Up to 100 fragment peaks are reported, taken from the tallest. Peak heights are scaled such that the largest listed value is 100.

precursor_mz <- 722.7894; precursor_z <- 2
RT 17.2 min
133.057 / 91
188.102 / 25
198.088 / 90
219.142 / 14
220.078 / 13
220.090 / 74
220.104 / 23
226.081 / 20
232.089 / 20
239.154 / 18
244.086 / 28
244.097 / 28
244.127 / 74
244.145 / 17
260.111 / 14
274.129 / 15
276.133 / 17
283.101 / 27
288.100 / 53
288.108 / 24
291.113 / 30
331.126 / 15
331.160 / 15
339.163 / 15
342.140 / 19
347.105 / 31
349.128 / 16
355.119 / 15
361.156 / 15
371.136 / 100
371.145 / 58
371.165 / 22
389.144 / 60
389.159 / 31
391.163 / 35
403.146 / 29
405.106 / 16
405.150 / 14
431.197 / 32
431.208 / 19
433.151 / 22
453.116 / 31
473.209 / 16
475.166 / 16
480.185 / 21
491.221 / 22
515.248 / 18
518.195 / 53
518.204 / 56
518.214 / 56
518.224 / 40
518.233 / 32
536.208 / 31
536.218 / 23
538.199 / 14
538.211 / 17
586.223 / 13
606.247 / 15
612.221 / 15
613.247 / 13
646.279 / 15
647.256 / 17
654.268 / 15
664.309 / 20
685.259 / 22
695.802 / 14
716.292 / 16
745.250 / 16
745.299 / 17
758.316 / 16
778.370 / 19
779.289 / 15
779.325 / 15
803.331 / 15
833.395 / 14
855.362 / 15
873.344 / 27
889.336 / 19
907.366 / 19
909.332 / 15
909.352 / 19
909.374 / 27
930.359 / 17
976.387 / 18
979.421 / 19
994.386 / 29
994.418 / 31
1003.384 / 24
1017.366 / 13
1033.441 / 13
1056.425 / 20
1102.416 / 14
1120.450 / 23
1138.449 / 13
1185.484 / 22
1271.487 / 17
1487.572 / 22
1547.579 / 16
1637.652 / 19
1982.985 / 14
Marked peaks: 133.057 y(1) +N; 220.090 y(2) +S; 538.211 y(6); 909.352 y(9) +QDQ; 1056.425 y(10) +F; 1271.487 y(12) +NT; 288.100 b(2) +(+42.01)-MN; 389.144 b(3) +T; 536.218 b(4) +F; 779.289 b(6) +QD; 907.366 b(7) +Q; 994.386 b(8) +S; 1138.449 b(10) +GS; 433.151 y(5)-H2O; 371.136 b(3)-H2O; 518.204 b(4)-H2O; 646.279 b(5)-H2O; 647.256 b(5)-NH3; 889.336 b(7)-H2O; 976.387 b(8)-H2O; 1033.441 b(9)-H2O; 1120.450 b(10)-H2O; 260.111 a(2); 361.156 a(3); 232.089 int(SGS); 331.126 int(DQS); 391.163 int(FQD); 491.221 int(NTFQ)
Best match: (+42.01)-MNTFQDQSGSSSN (very strong)
Modified residues: acetylation on the N-terminus; Elemental formula: C56H85N17O26S; Monoisotopic mass: 1443.5572 Da; Bonds covered: 10 of 12; Protein: Nuclear receptor coactivator 4 (NCOA4, Q13772); Observed mass: 1443.564 Da; Order taken from the database: Q5-D6, G9-S10

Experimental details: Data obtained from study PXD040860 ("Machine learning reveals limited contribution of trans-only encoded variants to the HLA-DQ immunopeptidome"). Biological source: Homo sapiens. Recorded for this sample: run type: fraction series; strain: IHW09060; material: HLA-homozygous B lymphoblastoid cells; medium: RPMI with 15% fetal bovine serum and sodium pyruvate; extract: HLA-DQ-bound peptides (SPVL3 antibody affinity eluate); fraction: RP-HPLC fraction 18. Protease treatment was omitted before the peptides were measured. Instrument | TripleTOF 5600.